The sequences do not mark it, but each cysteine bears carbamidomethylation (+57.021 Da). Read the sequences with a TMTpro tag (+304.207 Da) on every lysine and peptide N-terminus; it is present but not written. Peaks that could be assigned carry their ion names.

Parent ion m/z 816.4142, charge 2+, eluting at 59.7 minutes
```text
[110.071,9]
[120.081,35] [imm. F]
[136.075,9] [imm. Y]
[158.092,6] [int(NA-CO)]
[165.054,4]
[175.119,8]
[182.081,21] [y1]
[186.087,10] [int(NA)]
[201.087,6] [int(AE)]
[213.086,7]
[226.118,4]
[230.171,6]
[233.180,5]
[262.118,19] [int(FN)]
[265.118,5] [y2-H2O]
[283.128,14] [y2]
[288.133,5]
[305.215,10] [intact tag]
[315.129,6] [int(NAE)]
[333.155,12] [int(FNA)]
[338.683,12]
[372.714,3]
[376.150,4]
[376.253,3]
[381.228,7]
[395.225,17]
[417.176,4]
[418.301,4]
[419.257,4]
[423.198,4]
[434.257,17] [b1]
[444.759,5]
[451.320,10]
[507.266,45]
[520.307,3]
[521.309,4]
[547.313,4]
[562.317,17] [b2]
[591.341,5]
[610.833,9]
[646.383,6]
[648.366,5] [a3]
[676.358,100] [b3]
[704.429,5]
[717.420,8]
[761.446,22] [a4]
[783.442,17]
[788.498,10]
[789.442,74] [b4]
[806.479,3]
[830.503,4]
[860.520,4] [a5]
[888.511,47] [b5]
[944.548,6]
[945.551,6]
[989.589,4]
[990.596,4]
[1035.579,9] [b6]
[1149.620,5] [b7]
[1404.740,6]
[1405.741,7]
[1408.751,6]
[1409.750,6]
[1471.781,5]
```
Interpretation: EQNIVFNAETY - firm
Elemental formula: C67[13C]7H111N15[15N]2O24; Explained intensity: 60%; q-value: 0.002; Protein match: Leucine-rich PPR motif-containing protein, mitochondrial (LRPPRC, P42704); Peptide ends: one end was not made by the enzyme

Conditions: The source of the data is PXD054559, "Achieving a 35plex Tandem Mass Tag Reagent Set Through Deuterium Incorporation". Species: Homo sapiens. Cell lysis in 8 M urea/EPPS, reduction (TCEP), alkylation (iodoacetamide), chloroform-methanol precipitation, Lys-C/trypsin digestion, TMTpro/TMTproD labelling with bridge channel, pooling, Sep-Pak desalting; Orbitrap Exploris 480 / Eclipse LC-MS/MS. Sample conditions: material: cells. The protease here was trypsin. Acquired with HCD fragmentation.